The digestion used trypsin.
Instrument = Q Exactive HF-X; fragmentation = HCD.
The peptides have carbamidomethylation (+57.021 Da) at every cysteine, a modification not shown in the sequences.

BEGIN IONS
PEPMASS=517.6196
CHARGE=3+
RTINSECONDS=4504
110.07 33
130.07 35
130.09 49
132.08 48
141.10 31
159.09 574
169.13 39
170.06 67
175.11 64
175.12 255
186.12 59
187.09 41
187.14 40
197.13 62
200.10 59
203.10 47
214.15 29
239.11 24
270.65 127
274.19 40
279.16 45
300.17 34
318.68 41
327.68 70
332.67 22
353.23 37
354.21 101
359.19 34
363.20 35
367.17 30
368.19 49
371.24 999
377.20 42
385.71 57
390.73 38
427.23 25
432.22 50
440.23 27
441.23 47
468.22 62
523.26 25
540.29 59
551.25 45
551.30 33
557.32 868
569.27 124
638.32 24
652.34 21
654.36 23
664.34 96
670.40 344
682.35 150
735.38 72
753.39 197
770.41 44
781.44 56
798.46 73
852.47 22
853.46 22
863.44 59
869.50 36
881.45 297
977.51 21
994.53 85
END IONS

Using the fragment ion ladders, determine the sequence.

Charge 3+ and m/z 517.6196 put the neutral mass of the precursor at 1549.837 Da.

Stepping through the y ions from the C-terminus, beginning from water plus a proton (19.018):
y1 175.12: +156.10 = R
y2 274.19: +99.07 = V
y3 371.24: +97.05 = P
y4 557.32: +186.08 = W
y5 670.40: +113.08 = L/I
y6 798.46: +128.06 = Q
y7 869.50: +71.04 = A
Last y ion to whole peptide (MH+): 681.34 = a gap of unknown composition

b ladder as read from the N-terminus, with a proton (1.007) as the base:
b2 203.10: +202.09 = a gap that may be A + M, or T + T (this step gives no order)
b4 468.22: +265.12 = a gap that may be H + Q (this step gives no order)
b5 569.27: +101.05 = T
b6 682.35: +113.08 = L/I
b7 753.39: +71.04 = A
b8 881.45: +128.06 = Q
b9 994.53: +113.08 = L/I

Result: {202.09}{265.12}TLAQLWPVR, incomplete where a mass is shown. Leu and Ile weigh the same, so both are written L.

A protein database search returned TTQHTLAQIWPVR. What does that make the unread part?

The gap of 202.09 is TT, calculated 202.095.
The gap of 265.12 is QH, calculated 265.117.
Calculated mass 1549.837 Da; observed 1549.837 Da.

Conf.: 99%
Peaks accounted for: 371.24 (y3) | 557.32 (y4) | 159.09 (immonium W) | 670.40 (y5) | 881.45 (b8) | 175.12 (y1) | 753.39 (b7) | 682.35 (b6) | 270.65 (y4-NH3 2+) | 569.27 (b5) | 354.21 (y3-NH3) | 664.34 (b6-H2O) | 994.53 (b9) | 798.46 (y6) | 735.38 (b7-H2O) | 175.11 (a2) | 468.22 (b4) | 197.13 (PV internal) | 863.44 (b8-H2O) | 186.12 (y3 2+) | 540.29 (y4-NH3) | 200.10 (AQ internal) | 781.44 (y6-NH3) | 432.22 (b8-H2O 2+) | 368.19 (b7-H2O 2+) | 203.10 (b2) | 441.23 (b8 2+) | 551.25 (b5-H2O) | 279.16 (y4 2+) | 377.20 (b7 2+) | 274.19 (y2) | 169.13 (PV-CO internal) | 353.23 (y3-H2O) | 869.50 (y7) | 300.17 (IW internal) | 110.07 (immonium H) | 367.17 (TQH internal) | 440.23 (a4) | 239.11 (HT internal) | 654.36 (a6) | 852.47 (y7-NH3) | 332.67 (b6-H2O 2+) | 977.51 (b9-NH3)